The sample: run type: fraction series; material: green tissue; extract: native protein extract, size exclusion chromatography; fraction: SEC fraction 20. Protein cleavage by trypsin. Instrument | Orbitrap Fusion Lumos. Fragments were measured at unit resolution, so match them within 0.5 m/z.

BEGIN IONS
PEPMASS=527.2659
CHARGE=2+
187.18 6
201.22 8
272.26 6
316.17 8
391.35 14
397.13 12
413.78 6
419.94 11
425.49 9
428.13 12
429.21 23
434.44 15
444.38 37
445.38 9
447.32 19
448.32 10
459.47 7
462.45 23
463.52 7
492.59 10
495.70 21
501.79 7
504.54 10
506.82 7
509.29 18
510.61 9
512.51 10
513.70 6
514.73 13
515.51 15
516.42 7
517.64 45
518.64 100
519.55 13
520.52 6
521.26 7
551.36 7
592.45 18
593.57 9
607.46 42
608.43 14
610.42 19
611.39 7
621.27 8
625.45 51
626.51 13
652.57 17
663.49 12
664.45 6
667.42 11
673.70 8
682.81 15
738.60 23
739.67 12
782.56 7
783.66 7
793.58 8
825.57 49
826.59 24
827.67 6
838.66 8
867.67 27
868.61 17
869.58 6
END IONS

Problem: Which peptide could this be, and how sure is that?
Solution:
1. GEEIYAPFK (99%)

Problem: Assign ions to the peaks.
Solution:
391.35 → y3
462.45 → y4
625.45 → y5
738.60 → y6
867.67 → y7
434.44 → y7 2+
187.18 → b2
316.17 → b3
429.21 → b4
592.45 → b5
663.49 → b6
518.64 → parent-H2O 2+
463.52 → y4 iso1
593.57 → b5 iso1
626.51 → y5 iso1
664.45 → b6 iso1
739.67 → y6 iso1
868.61 → y7 iso1

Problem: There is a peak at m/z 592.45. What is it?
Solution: What appears at m/z 592.45 is b5, namely the first 5 residues (GEEIY), charge 1+.

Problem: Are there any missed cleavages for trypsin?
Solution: No missed cleavages.

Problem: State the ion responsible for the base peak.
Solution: At m/z 518.64: parent-H2O 2+, corresponding to the whole peptide after loss of water.